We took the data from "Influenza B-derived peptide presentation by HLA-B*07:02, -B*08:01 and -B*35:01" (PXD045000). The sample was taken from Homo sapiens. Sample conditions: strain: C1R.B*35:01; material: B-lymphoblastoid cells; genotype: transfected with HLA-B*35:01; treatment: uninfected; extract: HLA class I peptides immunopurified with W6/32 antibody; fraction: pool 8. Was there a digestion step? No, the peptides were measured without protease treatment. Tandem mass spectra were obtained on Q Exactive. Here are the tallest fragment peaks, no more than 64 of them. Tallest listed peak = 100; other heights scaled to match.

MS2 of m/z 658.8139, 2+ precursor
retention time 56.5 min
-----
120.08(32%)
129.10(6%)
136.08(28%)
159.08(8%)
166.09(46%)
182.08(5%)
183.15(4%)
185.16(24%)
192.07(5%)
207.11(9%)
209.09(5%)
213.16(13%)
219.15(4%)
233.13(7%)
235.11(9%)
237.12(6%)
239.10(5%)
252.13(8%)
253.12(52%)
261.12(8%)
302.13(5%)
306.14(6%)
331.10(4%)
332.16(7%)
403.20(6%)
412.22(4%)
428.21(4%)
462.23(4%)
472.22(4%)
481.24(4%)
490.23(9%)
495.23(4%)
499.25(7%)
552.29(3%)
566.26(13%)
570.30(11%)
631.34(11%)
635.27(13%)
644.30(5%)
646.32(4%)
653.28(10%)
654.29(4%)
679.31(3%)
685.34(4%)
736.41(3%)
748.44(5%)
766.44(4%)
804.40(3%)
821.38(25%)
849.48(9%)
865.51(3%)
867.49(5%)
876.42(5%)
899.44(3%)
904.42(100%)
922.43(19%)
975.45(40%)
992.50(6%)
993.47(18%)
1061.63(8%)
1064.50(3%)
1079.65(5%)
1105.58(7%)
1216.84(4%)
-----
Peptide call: YPYAASPATAASF
Confidence: 0.99
Other possibilities: none
Modifications: none
Molecular formula: C62H85N13O19
Share of listed intensity explained: 60%
Cleavages seen: 8 of 12
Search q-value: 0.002
Observed mass: 1315.613 Da
Identified fragments:
m/z 166.09: y1
m/z 253.12: y2
m/z 261.12: b2
m/z 495.23: b4
m/z 566.26: b5
m/z 821.38: b8
m/z 922.43: b9
m/z 993.47: b10
m/z 1064.50: b11
m/z 235.11: y2-H2O
m/z 306.14: y3-H2O
m/z 646.32: y7-H2O
m/z 904.42: b9-H2O
m/z 975.45: b10-H2O
m/z 233.13: a2
m/z 159.08: internal-AS
m/z 332.16: internal-PYA
m/z 403.20: internal-PYAA
m/z 412.22: internal-PATAA
m/z 490.23: internal-PYAAS
m/z 499.25: internal-PATAAS
m/z 136.08: Imm-Y